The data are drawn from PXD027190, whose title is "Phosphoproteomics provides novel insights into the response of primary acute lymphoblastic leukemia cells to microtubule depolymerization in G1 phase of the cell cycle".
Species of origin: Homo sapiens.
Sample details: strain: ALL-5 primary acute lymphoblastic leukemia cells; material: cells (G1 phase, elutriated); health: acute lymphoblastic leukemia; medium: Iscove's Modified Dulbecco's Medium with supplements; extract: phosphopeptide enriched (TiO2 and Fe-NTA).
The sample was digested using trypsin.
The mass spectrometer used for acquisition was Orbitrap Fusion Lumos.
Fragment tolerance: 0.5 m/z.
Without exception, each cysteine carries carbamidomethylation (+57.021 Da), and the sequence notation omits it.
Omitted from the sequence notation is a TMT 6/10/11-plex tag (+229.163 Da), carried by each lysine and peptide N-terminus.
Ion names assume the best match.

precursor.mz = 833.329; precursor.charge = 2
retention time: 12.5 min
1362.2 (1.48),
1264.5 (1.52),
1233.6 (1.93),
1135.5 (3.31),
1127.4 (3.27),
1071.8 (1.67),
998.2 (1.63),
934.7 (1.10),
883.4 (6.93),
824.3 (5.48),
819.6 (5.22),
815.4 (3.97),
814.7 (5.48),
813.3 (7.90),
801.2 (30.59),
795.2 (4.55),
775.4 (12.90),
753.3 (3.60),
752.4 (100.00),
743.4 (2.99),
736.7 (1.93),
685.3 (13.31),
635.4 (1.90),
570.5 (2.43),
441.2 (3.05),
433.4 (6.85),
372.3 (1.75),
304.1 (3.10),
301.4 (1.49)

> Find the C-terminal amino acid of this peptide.
R = arginine.

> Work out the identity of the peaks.
304.1 (y2); 372.3 (b2); 433.4 (y3); 441.2 (b3-98); 570.5 (b4-98); 635.4 (y5); 685.3 (b5-98); 824.3 (prec-18(2+)); 883.4 (y7); 1127.4 (y9); 1135.5 (b9-98); 1233.6 (b9); 1264.5 (b10-98)

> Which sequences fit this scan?
AAS[+79.9663]EDM[+15.9949]TSDEER, probability 99%